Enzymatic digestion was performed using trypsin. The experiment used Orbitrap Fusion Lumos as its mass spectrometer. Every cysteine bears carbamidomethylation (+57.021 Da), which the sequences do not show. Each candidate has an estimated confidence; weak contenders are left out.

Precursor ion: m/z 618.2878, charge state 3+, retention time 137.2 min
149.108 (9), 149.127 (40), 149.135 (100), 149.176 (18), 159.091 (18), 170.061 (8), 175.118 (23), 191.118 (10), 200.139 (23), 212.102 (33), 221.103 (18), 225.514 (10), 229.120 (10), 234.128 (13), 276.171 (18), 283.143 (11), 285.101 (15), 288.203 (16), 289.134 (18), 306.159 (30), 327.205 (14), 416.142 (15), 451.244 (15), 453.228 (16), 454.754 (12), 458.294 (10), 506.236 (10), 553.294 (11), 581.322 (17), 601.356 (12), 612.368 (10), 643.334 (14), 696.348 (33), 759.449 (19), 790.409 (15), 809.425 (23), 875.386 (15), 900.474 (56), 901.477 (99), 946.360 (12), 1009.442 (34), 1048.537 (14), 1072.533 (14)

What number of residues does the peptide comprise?
Peptide length = 14 residues.

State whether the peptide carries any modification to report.
Yes, it carries oxidation on M1.

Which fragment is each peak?
175.12 -> y1 +R, 306.16 -> y2 +M, 453.23 -> y3 +F, 581.32 -> y4 +K, 696.35 -> y5 +D, 809.43 -> y6 +L, 454.75 -> y7++ +V, 285.10 -> b2 +M[Oxidation]H, 416.14 -> b3 +M, 289.13 -> y2-NH3, 221.10 -> b2-CH4SO, 159.09 -> immonium W

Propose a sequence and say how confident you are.
M[Oxidation]HMWVEDVLDKFMR
Est. probability: 0.95

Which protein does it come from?
Prenylcysteine oxidase 1 (PCYOX1, Q9UHG3), residues 152 to 165.

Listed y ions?
y1, y2, y3, y4, y5, y6 and y7.